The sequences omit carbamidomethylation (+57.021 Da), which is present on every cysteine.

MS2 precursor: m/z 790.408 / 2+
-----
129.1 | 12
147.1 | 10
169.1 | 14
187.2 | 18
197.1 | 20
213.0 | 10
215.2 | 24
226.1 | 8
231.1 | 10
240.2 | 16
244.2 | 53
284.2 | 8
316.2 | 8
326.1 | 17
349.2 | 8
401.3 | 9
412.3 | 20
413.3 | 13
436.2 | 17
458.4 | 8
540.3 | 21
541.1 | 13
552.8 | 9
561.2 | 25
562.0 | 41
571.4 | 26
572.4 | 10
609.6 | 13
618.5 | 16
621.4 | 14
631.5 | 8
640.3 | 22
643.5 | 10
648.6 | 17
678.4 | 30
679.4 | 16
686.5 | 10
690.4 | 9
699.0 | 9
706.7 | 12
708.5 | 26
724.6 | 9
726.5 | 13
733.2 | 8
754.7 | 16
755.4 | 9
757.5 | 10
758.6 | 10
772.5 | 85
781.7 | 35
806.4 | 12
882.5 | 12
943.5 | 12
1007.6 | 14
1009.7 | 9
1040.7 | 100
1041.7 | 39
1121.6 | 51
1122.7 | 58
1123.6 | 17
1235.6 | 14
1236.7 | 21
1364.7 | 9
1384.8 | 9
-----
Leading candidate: APDQKPSVAN(deam)GLPER
Confidence: 0.98
Modifications: deamidation on N10
Calculated mass: 1578.8002 Da
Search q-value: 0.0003
Source protein: Alveolin domain containing intermediate filament IMC7 (IMC7, S8GJM7)
Protein positions: 369-383
Taxon: Toxoplasma gondii
Order not shown by the fragments: A1-P2, G11-L12, P13-R15
Annotation: b2 (169.1), b3 (284.2), y3 (401.3), b4 (412.3), b5 (540.3), y5 (571.4), y5 M+1 (572.4), y6 (686.5), y13++ (706.7), b7 (724.6), y7 (757.5), p-H2O++ (781.7), b8-NH3 (806.4), y9 (943.5), b10 (1009.7), y10 (1040.7), y10 M+1 (1041.7)

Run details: The sample originates from Toxoplasma gondii. The digesting enzyme was trypsin. The experiment used Orbitrap Eclipse as its mass spectrometer. Fragments were measured at unit resolution, so match them within 0.5 m/z.